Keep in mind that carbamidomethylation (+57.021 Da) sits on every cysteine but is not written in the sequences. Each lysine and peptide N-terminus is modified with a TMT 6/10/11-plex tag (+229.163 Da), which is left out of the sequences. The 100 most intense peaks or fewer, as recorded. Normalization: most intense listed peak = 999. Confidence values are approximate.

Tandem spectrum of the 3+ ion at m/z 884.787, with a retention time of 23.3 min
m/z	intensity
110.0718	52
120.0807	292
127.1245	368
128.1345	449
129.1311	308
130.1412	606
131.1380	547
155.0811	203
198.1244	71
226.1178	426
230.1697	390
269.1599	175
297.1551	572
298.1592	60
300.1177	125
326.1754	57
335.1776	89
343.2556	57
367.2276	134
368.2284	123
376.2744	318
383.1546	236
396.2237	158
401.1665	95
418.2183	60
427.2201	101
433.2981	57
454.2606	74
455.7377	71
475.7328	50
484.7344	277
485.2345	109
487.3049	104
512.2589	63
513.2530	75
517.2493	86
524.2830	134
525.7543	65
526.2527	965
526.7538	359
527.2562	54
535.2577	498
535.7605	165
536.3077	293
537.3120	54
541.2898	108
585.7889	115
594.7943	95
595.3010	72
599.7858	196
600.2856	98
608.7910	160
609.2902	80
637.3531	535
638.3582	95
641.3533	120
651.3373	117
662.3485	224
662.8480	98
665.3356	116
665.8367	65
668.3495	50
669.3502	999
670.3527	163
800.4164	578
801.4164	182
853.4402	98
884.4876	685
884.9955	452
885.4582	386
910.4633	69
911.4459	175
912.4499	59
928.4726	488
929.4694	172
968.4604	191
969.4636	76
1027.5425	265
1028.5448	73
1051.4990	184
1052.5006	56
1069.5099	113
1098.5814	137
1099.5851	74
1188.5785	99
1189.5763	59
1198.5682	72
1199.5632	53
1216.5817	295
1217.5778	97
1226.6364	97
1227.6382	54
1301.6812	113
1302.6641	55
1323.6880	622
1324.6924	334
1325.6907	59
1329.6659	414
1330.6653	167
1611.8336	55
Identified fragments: 376.2744 y1 +K, 536.3077 y2 +C, 637.3531 y3 +T, 800.4164 y4 +Y, 928.4726 y5 +Q, 1027.5425 y6 +V, 1098.5814 y7 +A, 1226.6364 y9 +GA, 1323.6880 y10 +P, 662.3485 y10²⁺, 367.2276 b1 +H, 454.2606 b2 +S, 541.2898 b3 +S, 669.3502 b4 +Q, 335.1776 b4²⁺, 853.4402 b6 +PS, 427.2201 b6²⁺, 968.4604 b7 +D, 484.7344 b7²⁺, 1069.5099 b8 +T, 535.2577 b8²⁺, 1216.5817 b9 +F, 608.7910 b9²⁺, 1329.6659 b10 +L, 665.3356 b10²⁺, 910.4633 y5-H2O, 911.4459 y5-NH3, 455.7377 y5-H2O²⁺, 651.3373 b4-H2O, 326.1754 b4-H2O²⁺, 418.2183 b6-H2O²⁺, 475.7328 b7-H2O²⁺, 1051.4990 b8-H2O, 526.2527 b8-H2O²⁺, 1198.5682 b9-H2O, 599.7858 b9-H2O²⁺, 641.3533 a4, 1188.5785 a9, 155.0811 internal PG, 198.1244 internal QP-CO, 226.1178 internal QP, 297.1551 internal PGAA, 300.1177 internal PSD, 396.2237 internal PGAAV, 401.1665 internal PSDT, 524.2830 internal PGAAVQ, 110.0718 immonium H, 120.0807 immonium F, 230.1697 tag ion, 127.1245 reporter ion, 128.1345 reporter ion, 129.1311 reporter ion, 130.1412 reporter ion, 131.1380 reporter ion, 298.1592 internal PGAA+i, 485.2345 b7²⁺+i, 526.7538 b8-H2O²⁺+i, 527.2562 b8-H2O²⁺+2i, 535.7605 b8²⁺+i, 537.3120 y2+i, 600.2856 b9-H2O²⁺+i, 609.2902 b9²⁺+i, 638.3582 y3+i, 662.8480 y10²⁺+i, 665.8367 b10²⁺+i, 670.3527 b4+i, 801.4164 y4+i, 912.4499 y5-NH3+i, 929.4694 y5+i, 969.4636 b7+i, 1028.5448 y6+i, 1052.5006 b8-H2O+i, 1099.5851 y7+i, 1189.5763 a9+i, 1199.5632 b9-H2O+i, 1217.5778 b9+i, 1227.6382 y9+i, 1324.6924 y10+i, 1325.6907 y10+2i, 1330.6653 b10+i
ID: HSSQPSDTFLPGAAVQYTCK, confident
PTMs: only the fixed ones
Elemental formula: C111[13C]8H184N28[15N]2O36S
Calculated monoisotopic mass: 2651.3419 Da
Share of listed intensity explained: 85%
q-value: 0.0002
Organism: Gallus gallus
Measured neutral mass: 2651.339 Da

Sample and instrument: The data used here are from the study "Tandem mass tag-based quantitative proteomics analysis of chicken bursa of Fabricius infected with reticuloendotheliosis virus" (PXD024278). Sample source (organism): Gallus gallus. Recorded for this sample: strain: specific-pathogen-free chicken; material: bursa of Fabricius; fraction: 5. Protease: trypsin. Precursors were fragmented using HCD; instrument: Q Exactive Plus.